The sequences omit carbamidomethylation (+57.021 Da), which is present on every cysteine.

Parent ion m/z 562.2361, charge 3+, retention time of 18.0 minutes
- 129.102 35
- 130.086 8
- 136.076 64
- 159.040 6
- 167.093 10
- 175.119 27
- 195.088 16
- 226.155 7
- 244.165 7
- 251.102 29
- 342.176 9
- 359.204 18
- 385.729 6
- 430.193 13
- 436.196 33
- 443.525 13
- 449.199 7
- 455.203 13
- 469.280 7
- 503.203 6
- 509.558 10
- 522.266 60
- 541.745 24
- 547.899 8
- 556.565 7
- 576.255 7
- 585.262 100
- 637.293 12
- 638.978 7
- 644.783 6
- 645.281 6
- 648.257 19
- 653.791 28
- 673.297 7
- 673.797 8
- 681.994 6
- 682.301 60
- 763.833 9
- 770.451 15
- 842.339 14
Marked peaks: 136.076 Imm-Y, 159.040 b1, 167.093 int GH-CO, 175.119 y1, 195.088 int GH, 342.176 y3-NH3, 359.204 y3, 436.196 y11(3+), 455.203 y12(3+), 509.558 y13(3+), 522.266 y4, 541.745 y9(2+), 556.565 parent-NH3(3+), 576.255 y10-H2O(2+), 585.262 y10(2+), 637.293 y5, 644.783 y11-H2O(2+), 645.281 y11-NH3(2+), 653.791 y11(2+), 673.297 y12-H2O(2+), 673.797 y12-H2O(2+) M+1, 682.301 y12(2+), 763.833 y13(2+)
Best hit: (+43.01)-DYGHSSSRDDYPSR (0.99)
Mods: carbamylation on the N-terminus
Chemical formula: C68H97N23O28
Calculated mass: 1683.6873 Da
Precursor mass error: -0.5 ppm
Cleavages seen: 9 of 13
Residues the ladder does not order: S6-D9, P12-S13

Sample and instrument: Organism: Homo sapiens. enzyme=trypsin. Which fragmentation method? HCD.